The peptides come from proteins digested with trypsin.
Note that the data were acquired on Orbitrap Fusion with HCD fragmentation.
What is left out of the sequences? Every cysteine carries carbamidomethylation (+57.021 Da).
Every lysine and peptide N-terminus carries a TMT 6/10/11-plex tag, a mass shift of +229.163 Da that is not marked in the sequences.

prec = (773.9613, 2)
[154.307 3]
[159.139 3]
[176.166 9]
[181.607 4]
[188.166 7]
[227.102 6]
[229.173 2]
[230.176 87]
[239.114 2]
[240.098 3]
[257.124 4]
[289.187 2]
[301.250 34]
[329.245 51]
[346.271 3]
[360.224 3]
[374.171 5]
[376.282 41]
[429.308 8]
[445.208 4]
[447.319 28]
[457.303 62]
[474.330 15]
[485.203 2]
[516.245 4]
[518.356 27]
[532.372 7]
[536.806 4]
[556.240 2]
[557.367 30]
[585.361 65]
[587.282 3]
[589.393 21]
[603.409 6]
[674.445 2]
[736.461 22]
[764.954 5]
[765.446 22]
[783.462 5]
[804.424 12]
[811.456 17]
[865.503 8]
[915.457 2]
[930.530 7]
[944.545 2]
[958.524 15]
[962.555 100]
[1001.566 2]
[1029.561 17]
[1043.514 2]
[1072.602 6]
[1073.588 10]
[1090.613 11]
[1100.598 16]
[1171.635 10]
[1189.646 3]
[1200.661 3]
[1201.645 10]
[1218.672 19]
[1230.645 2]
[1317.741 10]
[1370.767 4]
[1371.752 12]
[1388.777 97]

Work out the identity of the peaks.
376.28 is y1, 447.32 is y2, 518.36 is y3, 589.39 is y4, 736.46 is y5, 865.50 is y6, 962.56 is y7, 1090.61 is y8, 1218.67 is y9, 329.25 is b1, 457.30 is b2, 585.36 is b3, 811.46 is b5, 958.52 is b6, 1029.56 is b7, 1100.60 is b8, 1171.64 is b9, 360.22 is y5-NH3 2+, 944.55 is y7-H2O, 1072.60 is y8-H2O, 1073.59 is y8-NH3, 536.81 is y8-H2O 2+, 1200.66 is y9-H2O, 1201.65 is y9-NH3, 301.25 is a1, 429.31 is a2, 557.37 is a3, 783.46 is a5, 930.53 is a6, 1001.57 is a7, 764.95 is parent-H2O 2+, 765.45 is parent-NH3 2+, 227.10 is internal PE, 257.12 is internal QQ, 374.17 is internal PEF, 445.21 is internal PEFA, 516.25 is internal PEFAA, 587.28 is internal PEFAAA

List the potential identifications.
VQQPEFAAAK, 99%

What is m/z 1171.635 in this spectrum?
At m/z 1171.635: b9, corresponding to the first 9 residues (VQQPEFAAA), charge 1+.

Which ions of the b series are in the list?
b1, b2, b3, b5, b6, b7, b8 and b9.